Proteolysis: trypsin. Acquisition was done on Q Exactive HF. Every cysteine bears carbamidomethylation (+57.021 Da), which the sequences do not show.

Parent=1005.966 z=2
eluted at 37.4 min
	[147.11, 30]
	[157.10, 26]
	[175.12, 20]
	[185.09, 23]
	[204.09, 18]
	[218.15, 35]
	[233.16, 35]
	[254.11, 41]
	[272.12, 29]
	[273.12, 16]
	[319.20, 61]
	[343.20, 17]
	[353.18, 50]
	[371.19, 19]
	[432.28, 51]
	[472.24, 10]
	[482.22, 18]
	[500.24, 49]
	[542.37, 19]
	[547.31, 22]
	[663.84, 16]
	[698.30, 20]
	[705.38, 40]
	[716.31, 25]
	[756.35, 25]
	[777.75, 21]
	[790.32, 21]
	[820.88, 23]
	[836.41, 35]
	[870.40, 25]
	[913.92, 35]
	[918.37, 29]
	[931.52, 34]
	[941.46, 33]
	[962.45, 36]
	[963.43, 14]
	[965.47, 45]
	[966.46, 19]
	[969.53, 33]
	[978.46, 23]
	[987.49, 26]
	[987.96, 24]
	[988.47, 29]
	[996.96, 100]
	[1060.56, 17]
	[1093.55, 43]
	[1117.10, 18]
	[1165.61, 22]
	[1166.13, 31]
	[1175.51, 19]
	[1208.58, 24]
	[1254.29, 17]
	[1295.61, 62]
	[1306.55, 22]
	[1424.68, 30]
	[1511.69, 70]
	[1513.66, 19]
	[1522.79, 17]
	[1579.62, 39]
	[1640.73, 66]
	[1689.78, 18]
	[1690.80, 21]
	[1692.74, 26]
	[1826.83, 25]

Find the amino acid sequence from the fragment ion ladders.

The uncharged mass of the precursor at m/z 1005.966 (2+) is 2009.917 Da.

y ions: C-terminus first, starting mass water plus a proton (19.018):
y1 147.11: +128.09 = K
y2 218.15: +71.04 = A
y3 319.20: +101.05 = T
y4 432.28: +113.08 = L/I
y5 547.31: +115.03 = D
y7 705.38: +158.07 = a gap that may be A + S, or G + T (this step gives no order)
y8 836.41: +131.03 = M
y9 965.47: +129.06 = E
y10 1093.55: +128.08 = K
y11 1208.58: +115.03 = D
y12 1295.61: +87.03 = S
y14 1511.69: +216.08 = a gap that may be D + T, or E + S (this step gives no order)
y15 1640.73: +129.04 = E
y17 1826.83: +186.10 = a gap that may be S + V (this step gives no order)
From the last y ion to the whole peptide (MH+): 184.09 = a gap that may be P + S (this step gives no order)

b ladder as read from the N-terminus, with a proton (1.007) as the base:
b2 185.09: +184.08 = a gap that may be P + S (this step gives no order)
b3 272.12: +87.03 = S
b4 371.19: +99.07 = V
b5 500.24: +129.05 = E
b7 716.31: +216.07 = a gap that may be D + T, or E + S (this step gives no order)
b9 918.37: +202.06 = a gap that may be A + M, or D + S (this step gives no order)
b11 1175.51: +257.14 = a gap that may be E + K, or R + T (this step gives no order)
b12 1306.55: +131.04 = M
b(n) 1692.74: +386.19 = unidentified residues
Difference between MH+ less water and the last b ion: 300.17 = unidentified residues

Putting the steps together: (184.08 Da)SVE(216.07 Da)SDKEM(158.07 Da)DLTAK. This is not a full sequence. Read L as L or I.

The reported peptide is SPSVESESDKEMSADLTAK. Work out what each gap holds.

SP accounts for the 184.08 gap (calc. 184.085).
SE accounts for the 216.07 gap (calc. 216.075).
SA accounts for the 158.07 gap (calc. 158.069).
Peptide mass: 2009.910 Da (calculated).

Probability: 99%
Fragment matches:
- y1, 147.11
- a2, 157.10
- b2, 185.09
- y2, 218.15
- b3-H2O, 254.11
- b3, 272.12
- y3, 319.20
- a4, 343.20
- b4-H2O, 353.18
- b4, 371.19
- y4, 432.28
- a5, 472.24
- b5-H2O, 482.22
- b5, 500.24
- y5, 547.31
- b7-H2O, 698.30
- y7, 705.38
- b7, 716.31
- y14^2, 756.35
- b15^2, 790.32
- y15^2, 820.88
- y8, 836.41
- y16^2, 870.40
- y17^2, 913.92
- b9, 918.37
- y18^2, 962.45
- y9, 965.47
- precursor-H2O^2, 996.96
- y10, 1093.55
- b11, 1175.51
- y11, 1208.58
- y12, 1295.61
- b12, 1306.55
- y14, 1511.69
- b15, 1579.62
- y15, 1640.73
- b16, 1692.74
- y17, 1826.83